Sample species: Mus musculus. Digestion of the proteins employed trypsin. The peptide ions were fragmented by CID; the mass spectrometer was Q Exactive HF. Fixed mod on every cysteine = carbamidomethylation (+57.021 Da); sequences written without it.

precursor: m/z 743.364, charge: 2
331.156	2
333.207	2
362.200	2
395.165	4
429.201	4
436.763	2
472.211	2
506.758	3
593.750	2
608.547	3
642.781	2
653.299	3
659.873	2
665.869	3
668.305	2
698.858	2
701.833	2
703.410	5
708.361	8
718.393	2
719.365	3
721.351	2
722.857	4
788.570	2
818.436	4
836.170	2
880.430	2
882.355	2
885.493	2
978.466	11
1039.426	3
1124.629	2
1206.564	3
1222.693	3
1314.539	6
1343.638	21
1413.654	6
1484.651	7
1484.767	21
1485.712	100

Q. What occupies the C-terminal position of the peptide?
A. R, arginine.

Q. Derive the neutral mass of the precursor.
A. With 1.00728 as the proton mass, (m/z − 1.00728) × 2 = 1484.713 Da.

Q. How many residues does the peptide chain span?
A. Number of residues: 13.

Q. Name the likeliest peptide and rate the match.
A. AAHDLCDSILQSR - 0.99

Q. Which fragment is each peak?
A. 395.165 is b(4)+, 703.410 is y(6)+, 818.436 is y(7)+, 978.466 is y(8)+, 1343.638 is y(11)+, 1485.712 is parent+

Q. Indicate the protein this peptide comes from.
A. DIS3-like exonuclease 1 (Dis3l, Q8C0S1), residues 198 to 210.

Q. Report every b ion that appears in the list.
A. b4.

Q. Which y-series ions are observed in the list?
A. y6, y7, y8 and y11.